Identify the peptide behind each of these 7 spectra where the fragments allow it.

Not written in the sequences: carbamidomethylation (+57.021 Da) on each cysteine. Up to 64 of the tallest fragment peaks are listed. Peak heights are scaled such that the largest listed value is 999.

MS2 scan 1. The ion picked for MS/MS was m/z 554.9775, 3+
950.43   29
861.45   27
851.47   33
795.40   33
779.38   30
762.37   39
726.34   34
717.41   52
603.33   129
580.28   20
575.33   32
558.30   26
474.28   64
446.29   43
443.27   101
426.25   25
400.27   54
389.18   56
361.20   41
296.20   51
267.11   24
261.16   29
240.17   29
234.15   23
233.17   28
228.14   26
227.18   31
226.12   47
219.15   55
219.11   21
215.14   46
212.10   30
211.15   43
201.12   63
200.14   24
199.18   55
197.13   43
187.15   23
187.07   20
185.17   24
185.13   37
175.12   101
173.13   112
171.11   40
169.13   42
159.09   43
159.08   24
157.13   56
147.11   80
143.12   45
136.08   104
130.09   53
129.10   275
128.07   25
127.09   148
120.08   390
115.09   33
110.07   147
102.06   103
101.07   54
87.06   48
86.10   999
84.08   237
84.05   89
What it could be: none found

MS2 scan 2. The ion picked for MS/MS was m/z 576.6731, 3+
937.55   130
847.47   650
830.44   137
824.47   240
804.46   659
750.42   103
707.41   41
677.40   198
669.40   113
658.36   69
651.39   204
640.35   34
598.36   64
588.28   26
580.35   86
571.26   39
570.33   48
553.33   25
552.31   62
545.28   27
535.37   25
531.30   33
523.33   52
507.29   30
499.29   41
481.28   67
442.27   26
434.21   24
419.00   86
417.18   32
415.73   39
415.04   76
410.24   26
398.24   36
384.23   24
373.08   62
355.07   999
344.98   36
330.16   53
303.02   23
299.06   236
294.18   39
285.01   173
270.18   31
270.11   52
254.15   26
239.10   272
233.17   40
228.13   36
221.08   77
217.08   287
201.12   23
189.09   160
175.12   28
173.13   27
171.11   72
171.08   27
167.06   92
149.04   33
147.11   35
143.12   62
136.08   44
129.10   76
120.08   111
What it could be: {"VAVATVGAVLPGDFK[Carbamyl]IK": "90%"}
Identified fragments: 120.08 [immonium F], 129.10 [y1-H2O], 143.12 [a2], 147.11 [y1], 171.11 [b2], 228.13 [int. VGA], 270.11 [int. PGD], 270.18 [b3], 415.73 [y7-NH3++], 417.18 [int. PGDF], 434.21 [int. DFK[Carbamyl]], 442.27 [b5], 523.33 [b6-H2O], 580.35 [b7-H2O], 598.36 [b7], 651.39 [b8-H2O], 669.40 [b8], 750.42 [y6], 830.44 [y7-NH3], 847.47 [y7]

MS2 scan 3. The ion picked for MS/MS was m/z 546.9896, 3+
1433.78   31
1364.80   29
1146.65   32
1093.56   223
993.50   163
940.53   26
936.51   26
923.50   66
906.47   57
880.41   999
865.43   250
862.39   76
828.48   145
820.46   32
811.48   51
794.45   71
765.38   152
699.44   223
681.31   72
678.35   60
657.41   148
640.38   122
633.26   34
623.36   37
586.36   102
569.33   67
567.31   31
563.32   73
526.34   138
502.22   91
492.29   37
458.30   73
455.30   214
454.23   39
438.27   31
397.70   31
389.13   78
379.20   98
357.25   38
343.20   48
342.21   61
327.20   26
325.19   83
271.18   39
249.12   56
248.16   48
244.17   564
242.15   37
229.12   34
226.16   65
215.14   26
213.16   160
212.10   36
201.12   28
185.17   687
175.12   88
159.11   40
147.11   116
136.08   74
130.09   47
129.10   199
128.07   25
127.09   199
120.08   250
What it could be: {"KAAALANK[Carbamyl]ELQTIPK": "90%"}
Identified fragments: 127.09 [b3-H2O++], 129.10 [y1-H2O], 130.09 [y1-NH3], 147.11 [y1], 226.16 [y2-H2O], 244.17 [y2], 271.18 [b3], 325.19 [b4-NH3], 327.20 [int. AAAL], 342.21 [b4], 343.20 [int. LQT], 357.25 [y3], 438.27 [b5-NH3], 455.30 [b5], 458.30 [y4], 526.34 [b6], 569.33 [y5-NH3], 586.36 [y5], 623.36 [b7-NH3], 640.38 [b7], 699.44 [y6], 794.45 [b8-NH3], 811.48 [b8], 828.48 [y7], 923.50 [b9-NH3], 940.53 [b9]

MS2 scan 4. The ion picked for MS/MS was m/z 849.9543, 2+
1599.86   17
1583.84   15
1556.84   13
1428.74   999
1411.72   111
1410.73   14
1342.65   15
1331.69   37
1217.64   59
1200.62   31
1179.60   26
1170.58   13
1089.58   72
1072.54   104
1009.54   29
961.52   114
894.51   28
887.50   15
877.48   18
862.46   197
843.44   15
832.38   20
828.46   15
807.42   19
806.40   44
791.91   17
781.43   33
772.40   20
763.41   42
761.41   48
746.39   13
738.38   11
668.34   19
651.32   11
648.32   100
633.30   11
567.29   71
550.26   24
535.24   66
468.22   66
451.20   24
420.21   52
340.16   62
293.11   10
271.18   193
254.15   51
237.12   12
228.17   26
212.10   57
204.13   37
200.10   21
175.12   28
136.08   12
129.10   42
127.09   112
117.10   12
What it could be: {"VK[Carbamyl]PNQQVTIIDSEGK": "90%"}
Identified fragments: 129.10 [y1-H2O], 204.13 [y2], 212.10 [int. PN], 254.15 [b2-NH3], 271.18 [b2], 340.16 [int. PNQ], 420.21 [y4], 468.22 [int. PNQQ], 535.24 [y5], 567.29 [int. PNQQV], 648.32 [y6], 668.34 [int. PNQQVT], 761.41 [y7], 791.91 [y14-NH3++], 862.46 [y8], 961.52 [y9], 1089.58 [y10], 1200.62 [y11-NH3], 1217.64 [y11], 1331.69 [y12], 1410.73 [y13-H2O], 1411.72 [y13-NH3], 1428.74 [y13]

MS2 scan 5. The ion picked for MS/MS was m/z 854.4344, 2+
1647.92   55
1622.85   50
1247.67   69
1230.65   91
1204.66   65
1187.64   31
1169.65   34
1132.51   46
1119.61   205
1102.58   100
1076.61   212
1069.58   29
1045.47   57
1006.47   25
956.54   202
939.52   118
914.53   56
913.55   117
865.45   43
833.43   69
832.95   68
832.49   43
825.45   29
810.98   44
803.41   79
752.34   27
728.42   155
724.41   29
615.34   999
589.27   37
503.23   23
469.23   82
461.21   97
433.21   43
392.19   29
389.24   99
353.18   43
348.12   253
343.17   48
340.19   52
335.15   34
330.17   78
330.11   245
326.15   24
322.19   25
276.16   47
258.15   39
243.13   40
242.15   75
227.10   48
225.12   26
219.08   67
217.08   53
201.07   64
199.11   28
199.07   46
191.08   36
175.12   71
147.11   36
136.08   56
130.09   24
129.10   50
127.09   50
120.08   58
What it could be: {"MSELQYGK[Carbamyl]IPELEK": "90%"}
Identified fragments: 129.10 [y1-H2O], 130.09 [y1-NH3], 136.08 [immonium Y], 147.11 [y1], 191.08 [a2], 199.07 [int. SE-H2O], 199.11 [int. PE-CO], 201.07 [b2-H2O], 217.08 [int. SE], 219.08 [b2], 225.12 [int. EL-H2O], 227.10 [int. PE], 242.15 [int. LQ], 243.13 [int. EL], 258.15 [y2-H2O], 276.16 [y2], 330.11 [b3-H2O], 330.17 [int. SEL], 340.19 [int. IPE], 348.12 [b3], 389.24 [y3], 392.19 [int. YGK[Carbamyl]], 433.21 [a4], 461.21 [b4], 469.23 [int. PELE], 589.27 [b5], 615.34 [y5], 728.42 [y6], 752.34 [b6], 939.52 [y8-NH3], 956.54 [y8], 1102.58 [y9-NH3], 1119.61 [y9], 1230.65 [y10-NH3], 1247.67 [y10]

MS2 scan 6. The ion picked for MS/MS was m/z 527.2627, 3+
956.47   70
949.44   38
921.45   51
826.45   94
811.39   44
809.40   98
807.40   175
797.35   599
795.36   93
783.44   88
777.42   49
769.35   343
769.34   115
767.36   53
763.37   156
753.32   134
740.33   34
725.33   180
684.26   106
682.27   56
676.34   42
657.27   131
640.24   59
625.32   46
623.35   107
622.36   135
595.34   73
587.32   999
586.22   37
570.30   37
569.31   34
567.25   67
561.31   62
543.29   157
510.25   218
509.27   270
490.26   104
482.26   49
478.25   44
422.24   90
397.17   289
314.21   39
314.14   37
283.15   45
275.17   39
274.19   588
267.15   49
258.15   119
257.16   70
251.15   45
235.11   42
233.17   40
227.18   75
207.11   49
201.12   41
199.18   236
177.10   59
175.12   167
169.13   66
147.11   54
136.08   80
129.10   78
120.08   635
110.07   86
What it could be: {"LLGTCDIPVPTDVR + an aluminium ion in place of three protons (+23.958 Da) (site open)": "90%"}
Identified fragments: 175.12 [y1], 199.18 [a2], 227.18 [b2], 257.16 [y2-NH3], 274.19 [y2], 314.14 [int. PTD], 490.26 [y4], 510.25 [int. PVPTD], 569.31 [y5-H2O], 570.30 [y5-NH3], 587.32 [y5], 684.26 [b6], 769.35 [a7], 783.44 [y7], 797.35 [b7]

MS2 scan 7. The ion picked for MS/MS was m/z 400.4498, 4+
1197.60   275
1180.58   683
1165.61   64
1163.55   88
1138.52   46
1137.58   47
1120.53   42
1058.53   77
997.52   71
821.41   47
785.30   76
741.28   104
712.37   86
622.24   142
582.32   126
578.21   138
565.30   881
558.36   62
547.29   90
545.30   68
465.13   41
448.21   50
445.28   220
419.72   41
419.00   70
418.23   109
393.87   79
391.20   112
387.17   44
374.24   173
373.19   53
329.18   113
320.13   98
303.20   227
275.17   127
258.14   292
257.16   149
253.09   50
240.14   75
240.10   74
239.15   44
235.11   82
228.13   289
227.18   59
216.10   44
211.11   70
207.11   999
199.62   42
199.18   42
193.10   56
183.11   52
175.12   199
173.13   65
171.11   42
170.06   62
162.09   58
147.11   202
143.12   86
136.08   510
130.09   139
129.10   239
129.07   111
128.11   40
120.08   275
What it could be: {"LNTPDGYQQLAVQK and an aluminium ion in place of three protons (+23.958 Da), position not fixed by the fragments": "90%"}
Identified fragments: 129.10 [y1-H2O], 130.09 [y1-NH3], 136.08 [immonium Y], 147.11 [y1], 211.11 [b2-NH3], 228.13 [b2], 257.16 [y2-H2O], 258.14 [y2-NH3], 275.17 [y2], 329.18 [b3], 374.24 [y3], 445.28 [y4], 558.36 [y5], 622.24 [b6], 785.30 [b7]

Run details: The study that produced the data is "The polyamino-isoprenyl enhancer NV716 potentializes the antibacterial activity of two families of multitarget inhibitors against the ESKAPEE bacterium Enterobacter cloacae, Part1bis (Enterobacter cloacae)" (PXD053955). The sample is from Enterobacter cloacae. Digestion: trypsin. Mass spectrometer: Q Exactive Plus. Multiply charged fragments may be listed at their singly charged m/z, since the data were charge-deconvoluted.